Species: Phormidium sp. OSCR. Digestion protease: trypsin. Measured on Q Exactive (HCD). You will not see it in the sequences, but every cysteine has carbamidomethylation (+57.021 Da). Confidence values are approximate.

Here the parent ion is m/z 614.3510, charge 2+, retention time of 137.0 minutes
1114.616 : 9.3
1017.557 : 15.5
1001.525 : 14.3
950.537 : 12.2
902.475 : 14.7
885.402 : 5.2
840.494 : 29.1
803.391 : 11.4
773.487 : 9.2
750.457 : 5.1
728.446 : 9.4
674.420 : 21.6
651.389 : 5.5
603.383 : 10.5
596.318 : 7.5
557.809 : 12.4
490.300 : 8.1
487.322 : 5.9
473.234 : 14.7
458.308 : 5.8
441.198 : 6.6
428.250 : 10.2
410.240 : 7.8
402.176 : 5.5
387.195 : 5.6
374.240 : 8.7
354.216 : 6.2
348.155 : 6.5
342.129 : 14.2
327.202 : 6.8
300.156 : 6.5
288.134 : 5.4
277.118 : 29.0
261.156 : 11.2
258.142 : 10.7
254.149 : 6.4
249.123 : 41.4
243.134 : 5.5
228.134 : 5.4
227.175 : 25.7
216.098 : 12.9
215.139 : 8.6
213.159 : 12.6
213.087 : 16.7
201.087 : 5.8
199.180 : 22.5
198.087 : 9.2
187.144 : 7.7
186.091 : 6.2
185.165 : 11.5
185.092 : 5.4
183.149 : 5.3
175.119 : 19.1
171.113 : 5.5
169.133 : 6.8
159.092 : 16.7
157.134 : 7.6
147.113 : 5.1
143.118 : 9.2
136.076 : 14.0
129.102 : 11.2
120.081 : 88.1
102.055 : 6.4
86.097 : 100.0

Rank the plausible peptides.
1. ILVVDDDIAVR	fairly high

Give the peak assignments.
{"immonium L/I": 86.097, "b2": 227.175, "a2": 199.180, "y1": 175.119, "y9": 1001.525, "y10²⁺": 557.809, "y7": 803.391, "y10": 1114.616, "internal DIA": 300.156, "y4": 458.308}
Probable second peptide in the scan: IPDEVALTLTR, charge 2, m/z 614.35; its peaks: y4 490.300, y5 603.383, y6 674.420, y7 773.487, y9 1017.557